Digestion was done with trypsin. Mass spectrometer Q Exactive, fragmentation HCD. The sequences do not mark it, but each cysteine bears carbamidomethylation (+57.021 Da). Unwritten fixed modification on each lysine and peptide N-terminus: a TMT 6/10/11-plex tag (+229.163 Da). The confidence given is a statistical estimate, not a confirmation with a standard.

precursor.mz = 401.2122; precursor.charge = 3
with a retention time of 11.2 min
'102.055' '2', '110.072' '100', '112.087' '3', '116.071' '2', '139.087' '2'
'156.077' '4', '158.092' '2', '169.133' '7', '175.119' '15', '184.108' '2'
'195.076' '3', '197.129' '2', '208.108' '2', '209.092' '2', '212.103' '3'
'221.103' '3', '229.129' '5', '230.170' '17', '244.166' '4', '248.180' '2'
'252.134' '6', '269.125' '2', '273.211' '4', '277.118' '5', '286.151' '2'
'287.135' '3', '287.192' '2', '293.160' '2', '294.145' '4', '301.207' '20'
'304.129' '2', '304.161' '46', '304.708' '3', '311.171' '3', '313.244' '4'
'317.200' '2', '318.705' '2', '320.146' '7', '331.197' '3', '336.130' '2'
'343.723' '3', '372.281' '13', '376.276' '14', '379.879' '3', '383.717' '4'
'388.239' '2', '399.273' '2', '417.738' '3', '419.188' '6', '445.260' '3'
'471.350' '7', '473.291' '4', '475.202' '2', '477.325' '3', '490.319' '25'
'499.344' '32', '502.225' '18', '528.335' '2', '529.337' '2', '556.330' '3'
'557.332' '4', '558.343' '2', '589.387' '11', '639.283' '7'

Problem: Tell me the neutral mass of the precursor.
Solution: 1200.615 Da, where the mass equals 3 times (m/z − 1.00728).

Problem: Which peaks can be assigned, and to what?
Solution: 102.055 [immonium E] | 110.072 [immonium H] | 112.087 [immonium R-NH3] | 158.092 [y1-NH3] | 175.119 [y1] | 230.170 [cleaved tag] | 273.211 [a1] | 286.151 [y2-H2O] | 287.135 [y2-NH3] | 301.207 [b1] | 304.161 [y2] | 318.705 [b4(2+)] | 372.281 [a2] | 379.879 [precursor-CH4SO(3+)] | 419.188 [y3] | 471.350 [a3] | 499.344 [b3] | 502.225 [y4-CH4SO] | 639.283 [y5-CH4SO]

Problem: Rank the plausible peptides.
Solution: AVVHM(+15.99)DER [0.98]

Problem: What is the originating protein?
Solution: ATP-dependent DNA/RNA helicase DHX36 (DHX36, Q9H2U1), residues 83 to 90.

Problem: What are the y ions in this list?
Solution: y1, y2 and y3.

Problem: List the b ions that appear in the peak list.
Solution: b1, b3 and b4.

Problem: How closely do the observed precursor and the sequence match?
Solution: Calculated m/z: 401.2114; error: +2.0 ppm.